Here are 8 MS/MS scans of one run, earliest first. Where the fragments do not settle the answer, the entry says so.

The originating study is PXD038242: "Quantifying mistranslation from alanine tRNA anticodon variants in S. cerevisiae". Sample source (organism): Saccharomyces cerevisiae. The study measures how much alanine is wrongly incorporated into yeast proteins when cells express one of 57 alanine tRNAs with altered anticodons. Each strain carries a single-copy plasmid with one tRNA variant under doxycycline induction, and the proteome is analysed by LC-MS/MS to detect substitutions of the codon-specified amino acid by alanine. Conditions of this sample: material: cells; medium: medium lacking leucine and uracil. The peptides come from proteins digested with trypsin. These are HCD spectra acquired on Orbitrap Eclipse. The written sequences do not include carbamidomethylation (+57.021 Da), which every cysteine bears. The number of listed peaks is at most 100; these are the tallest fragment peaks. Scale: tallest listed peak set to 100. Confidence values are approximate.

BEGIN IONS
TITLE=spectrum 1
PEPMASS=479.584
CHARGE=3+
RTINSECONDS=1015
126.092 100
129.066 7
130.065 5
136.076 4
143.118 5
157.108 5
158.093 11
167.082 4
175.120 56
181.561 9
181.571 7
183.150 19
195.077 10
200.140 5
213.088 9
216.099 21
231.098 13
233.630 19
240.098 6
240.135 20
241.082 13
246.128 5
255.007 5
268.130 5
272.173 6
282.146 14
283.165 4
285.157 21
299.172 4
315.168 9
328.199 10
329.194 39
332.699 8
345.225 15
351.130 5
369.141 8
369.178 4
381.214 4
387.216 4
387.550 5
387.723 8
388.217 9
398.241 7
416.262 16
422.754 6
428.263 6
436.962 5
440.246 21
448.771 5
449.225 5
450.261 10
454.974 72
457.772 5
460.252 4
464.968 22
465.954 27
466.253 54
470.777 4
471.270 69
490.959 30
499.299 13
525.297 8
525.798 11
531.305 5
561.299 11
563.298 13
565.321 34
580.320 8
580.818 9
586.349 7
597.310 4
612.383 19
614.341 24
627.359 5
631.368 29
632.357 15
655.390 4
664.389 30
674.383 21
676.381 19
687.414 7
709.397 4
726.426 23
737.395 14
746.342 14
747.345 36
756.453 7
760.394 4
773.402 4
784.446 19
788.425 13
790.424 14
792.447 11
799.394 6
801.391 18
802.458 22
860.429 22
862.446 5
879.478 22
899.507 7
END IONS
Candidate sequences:
#1 EEQK(+42.01)SQVVHGPR at M+1 | almost certain
Modifications: acetylation on K4
Monoisotopic mass: 1434.7215 Da
Cleavages seen: 9 of 11
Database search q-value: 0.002
Peak labels:
126.092 → imm(K(ac)-17)
143.118 → imm(K(ac))
157.108 → y1-18
158.093 → y1-17
175.120 → y1
231.098 → a2
233.630 → y4(2+)
241.082 → b2-18
272.173 → y2
283.165 → y5(2+)
315.168 → int SQV
329.194 → y3
332.699 → y6(2+)
369.141 → b3-18
388.217 → y7-17(2+)
440.246 → y8(2+)
449.225 → y4-17
466.253 → y4
525.297 → y9(2+)
525.798 → y9(2+)+i
565.321 → y5
580.320 → y10-18(2+)
580.818 → y10-17(2+)
664.389 → y6
792.447 → y7
879.478 → y8

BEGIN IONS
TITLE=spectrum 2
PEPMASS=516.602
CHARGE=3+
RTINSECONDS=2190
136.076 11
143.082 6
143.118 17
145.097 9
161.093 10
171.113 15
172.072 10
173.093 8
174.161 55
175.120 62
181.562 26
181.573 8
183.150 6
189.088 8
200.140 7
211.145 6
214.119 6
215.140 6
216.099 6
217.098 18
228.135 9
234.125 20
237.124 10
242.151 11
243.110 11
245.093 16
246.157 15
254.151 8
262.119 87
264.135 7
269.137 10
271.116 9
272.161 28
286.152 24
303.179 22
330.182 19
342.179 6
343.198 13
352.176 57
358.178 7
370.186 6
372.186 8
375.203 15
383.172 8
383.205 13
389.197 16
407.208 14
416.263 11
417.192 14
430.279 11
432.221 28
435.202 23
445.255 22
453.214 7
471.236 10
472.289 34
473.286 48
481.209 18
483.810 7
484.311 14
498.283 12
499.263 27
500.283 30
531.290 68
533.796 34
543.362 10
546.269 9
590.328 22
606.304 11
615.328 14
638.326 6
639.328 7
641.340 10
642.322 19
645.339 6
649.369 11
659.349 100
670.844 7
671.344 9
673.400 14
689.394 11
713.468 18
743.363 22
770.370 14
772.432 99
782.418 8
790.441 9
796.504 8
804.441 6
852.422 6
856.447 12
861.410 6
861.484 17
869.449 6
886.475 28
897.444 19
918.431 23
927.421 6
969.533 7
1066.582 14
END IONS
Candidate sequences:
#1 TSQYPLLHK(+42.01)TCR at M+2 | highly likely
Modifications: acetylation on K9
Monoisotopic mass: 1544.7769 Da
Cleavages seen: 8 of 11
Peak labels:
136.076 → imm(Y)
143.118 → imm(K(ac))
161.093 → a2
175.120 → y1
189.088 → b2
372.186 → y5(2+)
533.796 → y8(2+)
606.304 → y4
615.328 → y9(2+)
670.844 → y10-17(2+)
671.344 → y10-17(2+)+i
743.363 → y5
856.447 → y6
969.533 → y7
1066.582 → y8

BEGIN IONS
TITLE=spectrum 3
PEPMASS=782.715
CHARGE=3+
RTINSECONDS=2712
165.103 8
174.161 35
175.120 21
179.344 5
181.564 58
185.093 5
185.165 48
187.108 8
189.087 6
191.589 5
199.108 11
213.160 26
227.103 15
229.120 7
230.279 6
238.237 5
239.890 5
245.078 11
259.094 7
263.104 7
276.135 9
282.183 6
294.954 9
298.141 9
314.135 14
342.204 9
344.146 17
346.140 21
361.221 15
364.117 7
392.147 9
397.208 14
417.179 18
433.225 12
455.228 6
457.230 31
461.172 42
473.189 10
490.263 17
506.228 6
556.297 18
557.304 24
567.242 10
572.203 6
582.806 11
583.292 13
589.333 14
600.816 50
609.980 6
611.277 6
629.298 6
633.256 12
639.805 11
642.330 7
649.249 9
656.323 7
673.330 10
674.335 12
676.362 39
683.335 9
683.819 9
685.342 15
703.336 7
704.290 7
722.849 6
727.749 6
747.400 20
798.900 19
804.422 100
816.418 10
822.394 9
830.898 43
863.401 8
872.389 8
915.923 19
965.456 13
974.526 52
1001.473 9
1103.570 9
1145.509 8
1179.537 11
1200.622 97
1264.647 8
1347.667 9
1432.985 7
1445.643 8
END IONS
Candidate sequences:
#1 LVEDVEPSEM(+15.99)PEK(+42.01)GASVESVR at M+1 | almost certain
Modifications: oxidation on M10 and acetylation on K13
Monoisotopic mass: 2344.1104 Da
Cleavages seen: 16 of 20
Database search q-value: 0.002
Peak labels:
175.120 → y1
185.093 → int PS
185.165 → a2
187.108 → int SV
199.108 → int EP-28
213.160 → b2
227.103 → int EP
229.120 → int VE
245.078 → int ED
314.135 → int EPS
342.204 → b3
344.146 → int VED
361.221 → y3
364.117 → int SEM(+15.99)
397.208 → int PEK(+42.01)
457.230 → b4
461.172 → int PSEM(+15.99)
473.189 → int EDVE
490.263 → y4
556.297 → b5
557.304 → b5+i
589.333 → y5
600.816 → y11(2+)
642.330 → y12-64(2+)
674.335 → y12(2+)
676.362 → y6
685.342 → b6
747.400 → y7
798.900 → y15-64(2+)
804.422 → y8
822.394 → y15-17(2+)
830.898 → y15(2+)
974.526 → y9
1103.570 → y10
1145.509 → b10
1200.622 → y11
1347.667 → y12

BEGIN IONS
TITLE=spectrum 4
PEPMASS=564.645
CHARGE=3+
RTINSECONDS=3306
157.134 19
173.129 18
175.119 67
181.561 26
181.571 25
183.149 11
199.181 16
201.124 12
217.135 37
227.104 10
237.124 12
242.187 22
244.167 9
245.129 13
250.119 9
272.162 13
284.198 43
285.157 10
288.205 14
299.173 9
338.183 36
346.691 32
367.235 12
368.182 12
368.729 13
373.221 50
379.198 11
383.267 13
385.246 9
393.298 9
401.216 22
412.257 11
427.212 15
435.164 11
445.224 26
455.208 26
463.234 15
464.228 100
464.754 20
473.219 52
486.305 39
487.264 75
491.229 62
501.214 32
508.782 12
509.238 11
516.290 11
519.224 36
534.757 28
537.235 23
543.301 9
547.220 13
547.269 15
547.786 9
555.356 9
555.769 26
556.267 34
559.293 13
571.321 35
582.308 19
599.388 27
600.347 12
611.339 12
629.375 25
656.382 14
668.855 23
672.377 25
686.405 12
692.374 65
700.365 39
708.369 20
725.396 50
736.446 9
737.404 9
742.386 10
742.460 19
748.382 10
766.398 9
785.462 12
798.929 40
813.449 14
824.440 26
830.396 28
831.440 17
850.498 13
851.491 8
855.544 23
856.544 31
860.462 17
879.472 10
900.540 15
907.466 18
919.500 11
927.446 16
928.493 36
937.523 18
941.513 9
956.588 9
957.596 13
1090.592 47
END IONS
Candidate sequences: no reliable match

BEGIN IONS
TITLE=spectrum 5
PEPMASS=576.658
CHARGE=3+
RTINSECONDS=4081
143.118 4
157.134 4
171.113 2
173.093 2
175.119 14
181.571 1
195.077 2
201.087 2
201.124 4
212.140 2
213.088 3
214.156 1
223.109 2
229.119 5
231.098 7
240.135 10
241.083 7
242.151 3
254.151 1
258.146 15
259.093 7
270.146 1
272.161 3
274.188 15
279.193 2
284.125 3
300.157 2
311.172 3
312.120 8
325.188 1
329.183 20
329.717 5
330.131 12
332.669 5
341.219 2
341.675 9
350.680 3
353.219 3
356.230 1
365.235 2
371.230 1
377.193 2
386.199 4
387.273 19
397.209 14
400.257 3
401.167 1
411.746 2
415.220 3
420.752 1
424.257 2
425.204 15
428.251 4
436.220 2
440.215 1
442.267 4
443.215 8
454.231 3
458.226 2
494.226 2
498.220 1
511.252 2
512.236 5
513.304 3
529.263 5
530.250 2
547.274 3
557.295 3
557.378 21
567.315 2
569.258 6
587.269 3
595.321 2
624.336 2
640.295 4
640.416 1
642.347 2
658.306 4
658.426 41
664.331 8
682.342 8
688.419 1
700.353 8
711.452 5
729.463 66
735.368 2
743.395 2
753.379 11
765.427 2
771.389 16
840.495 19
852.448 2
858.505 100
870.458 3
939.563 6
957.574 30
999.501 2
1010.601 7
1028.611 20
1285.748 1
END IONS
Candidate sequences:
#1 EEAISK(+42.01)AVEATK(+42.01)LVR | highly likely
Modifications: acetylation on K6 and acetylation on K12
Monoisotopic mass: 1726.9465 Da
Cleavages seen: 13 of 14
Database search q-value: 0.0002
Peak labels:
143.118 → imm(K(ac))
171.113 → int AV
173.093 → int AT
175.119 → y1
201.087 → int EA
201.124 → int IS
214.156 → int K(+42.01)A-28
229.119 → int VE
231.098 → a2
240.135 → int SK(+42.01)-18
241.083 → b2-18
242.151 → int K(+42.01)A
254.151 → int TK(+42.01)-18
258.146 → int SK(+42.01)
259.093 → b2
272.161 → int TK(+42.01)
274.188 → y2
279.193 → y4(2+)
300.157 → int AVE
311.172 → int SK(+42.01)A-18
312.120 → b3-18
329.183 → int SK(+42.01)A
329.717 → y5(2+)
330.131 → b3
341.219 → int K(+42.01)AV
341.675 → b6-18(2+)
350.680 → b6(2+)
353.219 → int ISK(+42.01)-18
356.230 → y6-18(2+)
365.235 → y6(2+)
371.230 → int ISK(+42.01)
377.193 → b7-18(2+)
386.199 → b7(2+)
387.273 → y3
415.220 → a4
420.752 → y7-18(2+)
425.204 → b4-18
428.251 → int SK(+42.01)AV
442.267 → int AISK(+42.01)
443.215 → b4
512.236 → b5-18
530.250 → b5
557.378 → y4
640.416 → y5-18
658.426 → y5
682.342 → b6-18
700.353 → b6
711.452 → y6-18
729.463 → y6
743.395 → a7
753.379 → b7-18
771.389 → b7
840.495 → y7-18
852.448 → b8-18
858.505 → y7
870.458 → b8
939.563 → y8-18
957.574 → y8
999.501 → b9
1010.601 → y9-18
1028.611 → y9
1285.748 → y11

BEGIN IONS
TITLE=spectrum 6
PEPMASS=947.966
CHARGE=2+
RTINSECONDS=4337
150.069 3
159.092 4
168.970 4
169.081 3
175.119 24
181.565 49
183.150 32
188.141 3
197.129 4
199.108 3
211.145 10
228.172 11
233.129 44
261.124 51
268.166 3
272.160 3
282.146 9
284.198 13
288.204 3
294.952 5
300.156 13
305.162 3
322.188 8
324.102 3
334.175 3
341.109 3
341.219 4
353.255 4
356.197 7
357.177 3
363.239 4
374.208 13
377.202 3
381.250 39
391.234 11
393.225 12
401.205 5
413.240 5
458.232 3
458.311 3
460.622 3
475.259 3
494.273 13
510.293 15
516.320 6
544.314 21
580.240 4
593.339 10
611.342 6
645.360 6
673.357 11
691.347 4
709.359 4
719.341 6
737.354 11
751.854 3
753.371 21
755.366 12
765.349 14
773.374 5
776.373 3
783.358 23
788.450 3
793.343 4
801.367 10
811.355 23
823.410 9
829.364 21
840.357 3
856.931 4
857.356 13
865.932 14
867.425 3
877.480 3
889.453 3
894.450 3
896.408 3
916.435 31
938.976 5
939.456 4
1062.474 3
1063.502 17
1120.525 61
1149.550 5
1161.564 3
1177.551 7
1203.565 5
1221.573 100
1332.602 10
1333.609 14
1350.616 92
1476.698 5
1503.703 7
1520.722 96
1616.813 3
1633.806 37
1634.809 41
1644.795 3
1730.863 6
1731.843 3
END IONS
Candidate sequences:
#1 YPIK(+42.01)ETGFYCVTAFR at M+1 | almost certain
Modifications: acetylation on K4
Monoisotopic mass: 1892.9131 Da
Cleavages seen: 14 of 14
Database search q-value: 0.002
Peak labels:
175.119 → y1
183.150 → int PI-28
211.145 → int PI
233.129 → a2
261.124 → b2
272.160 → int VTA
282.146 → int K(+42.01)E-18
284.198 → int IK(+42.01)
300.156 → int K(+42.01)E
305.162 → y2-17
322.188 → y2
324.102 → int YC
356.197 → b3-18
374.208 → b3
381.250 → int PIK(+42.01)
393.225 → y3
401.205 → int K(+42.01)ET
413.240 → int IK(+42.01)E
494.273 → y4
510.293 → int PIK(+42.01)E
516.320 → a4
544.314 → b4
593.339 → y5
611.342 → int PIK(+42.01)ET
645.360 → a5
673.357 → b5
751.854 → y12-18(2+)
753.371 → y6
856.931 → y14-18(2+)
865.932 → y14(2+)
916.435 → y7
1063.502 → y8
1120.525 → y9
1203.565 → y10-18
1221.573 → y10
1332.602 → y11-18
1333.609 → y11-18+i
1350.616 → y11
1503.703 → y12-17
1520.722 → y12
1633.806 → y13
1634.809 → y13+i
1730.863 → y14

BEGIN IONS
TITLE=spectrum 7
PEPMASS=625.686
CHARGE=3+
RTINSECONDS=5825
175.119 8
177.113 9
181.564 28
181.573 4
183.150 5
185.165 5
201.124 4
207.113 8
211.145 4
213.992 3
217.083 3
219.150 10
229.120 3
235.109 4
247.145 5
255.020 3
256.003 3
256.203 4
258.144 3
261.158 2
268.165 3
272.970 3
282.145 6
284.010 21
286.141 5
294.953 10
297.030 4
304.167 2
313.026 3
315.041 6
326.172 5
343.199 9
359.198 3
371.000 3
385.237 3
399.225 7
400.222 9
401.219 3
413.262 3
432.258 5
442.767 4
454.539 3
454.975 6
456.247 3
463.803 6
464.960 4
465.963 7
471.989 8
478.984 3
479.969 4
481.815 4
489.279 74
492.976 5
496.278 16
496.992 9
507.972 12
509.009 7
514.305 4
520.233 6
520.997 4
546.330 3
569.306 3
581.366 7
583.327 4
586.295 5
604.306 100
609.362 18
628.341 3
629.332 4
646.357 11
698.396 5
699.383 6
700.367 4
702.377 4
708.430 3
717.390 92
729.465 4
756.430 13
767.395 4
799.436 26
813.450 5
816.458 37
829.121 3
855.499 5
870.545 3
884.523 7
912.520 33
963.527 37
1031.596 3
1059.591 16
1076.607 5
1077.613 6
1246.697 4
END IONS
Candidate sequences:
#1 VGFPLDK(+42.01)IFVIDGSK(+42.01)R | highly likely
Modifications: acetylation on K7 and acetylation on K15
Monoisotopic mass: 1874.0302 Da
Cleavages seen: 12 of 15
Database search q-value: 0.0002
Peak labels:
175.119 → y1
183.150 → int PL-28
201.124 → int LD-28
211.145 → int PL
219.150 → int FV-28
229.120 → int LD
247.145 → int FV
258.144 → int SK(+42.01)
261.158 → int IF
286.141 → int DK(+42.01)
304.167 → b3
326.172 → int PLD
359.198 → y6(2+)
399.225 → int LDK(+42.01)
400.222 → b7(2+)
401.219 → b4
432.258 → y3
489.279 → y4
496.278 → int PLDK(+42.01)
514.305 → b5
586.295 → y5-18
604.306 → y5
609.362 → int PLDK(+42.01)I
629.332 → b6
699.383 → y6-18
700.367 → y6-17
717.390 → y6
756.430 → int PLDK(+42.01)IF
799.436 → b7
816.458 → y7
884.523 → a8
912.520 → b8
963.527 → y8
1031.596 → a9
1059.591 → b9
1076.607 → y9
1077.613 → y9+i

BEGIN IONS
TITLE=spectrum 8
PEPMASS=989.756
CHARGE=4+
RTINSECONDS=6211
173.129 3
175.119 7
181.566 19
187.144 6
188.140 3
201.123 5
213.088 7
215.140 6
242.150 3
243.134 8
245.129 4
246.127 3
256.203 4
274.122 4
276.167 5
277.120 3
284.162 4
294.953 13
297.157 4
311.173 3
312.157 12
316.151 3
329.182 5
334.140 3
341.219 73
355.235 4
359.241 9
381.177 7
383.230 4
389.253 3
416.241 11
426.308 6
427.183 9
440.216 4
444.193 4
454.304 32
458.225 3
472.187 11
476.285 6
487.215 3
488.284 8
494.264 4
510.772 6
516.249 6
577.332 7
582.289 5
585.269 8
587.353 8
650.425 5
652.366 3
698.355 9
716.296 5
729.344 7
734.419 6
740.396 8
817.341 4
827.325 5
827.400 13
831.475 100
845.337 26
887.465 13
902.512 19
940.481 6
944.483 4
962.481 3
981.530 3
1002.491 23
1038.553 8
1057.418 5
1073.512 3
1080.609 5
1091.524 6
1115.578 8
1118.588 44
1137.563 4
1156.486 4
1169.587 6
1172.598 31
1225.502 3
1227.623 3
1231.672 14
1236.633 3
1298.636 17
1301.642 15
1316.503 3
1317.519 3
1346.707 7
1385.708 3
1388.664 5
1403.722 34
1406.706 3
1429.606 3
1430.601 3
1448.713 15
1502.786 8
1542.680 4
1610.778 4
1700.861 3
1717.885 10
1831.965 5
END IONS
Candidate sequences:
#1 VAK(+42.01)IPVDDTGMEPDVCIIELGGTVGDIESAPFVEALR at M+1 | almost certain
Modifications: acetylation on K3
Monoisotopic mass: 3953.9642 Da
Cleavages seen: 21 of 36
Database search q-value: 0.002
Peak labels:
173.129 → int TV-28
175.119 → y1
201.123 → int TV
213.088 → int PD
215.140 → int IE-28
242.150 → int AK(+42.01)
243.134 → int IE
245.129 → int PF
246.127 → int CI-28
274.122 → int CI
312.157 → int PVD
329.182 → int LGGT
341.219 → b3
355.235 → int AK(+42.01)I
359.241 → y3
383.230 → b7(2+)
416.241 → y7(2+)
426.308 → a4
427.183 → int PVDD
454.304 → b4
472.187 → int PDVC
488.284 → y4
510.772 → b10-18(2+)
516.249 → int CIIE
585.269 → int PDVCI
587.353 → y5
650.425 → b6
698.355 → int PDVCII
734.419 → y6
831.475 → y7
902.512 → y8
981.530 → b9
1038.553 → b10
1118.588 → y10
1169.587 → b11
1231.672 → y11
1298.636 → b12
1346.707 → y12
1385.708 → y13-18
1403.722 → y13
1502.786 → y14
1700.861 → y17-17
1717.885 → y17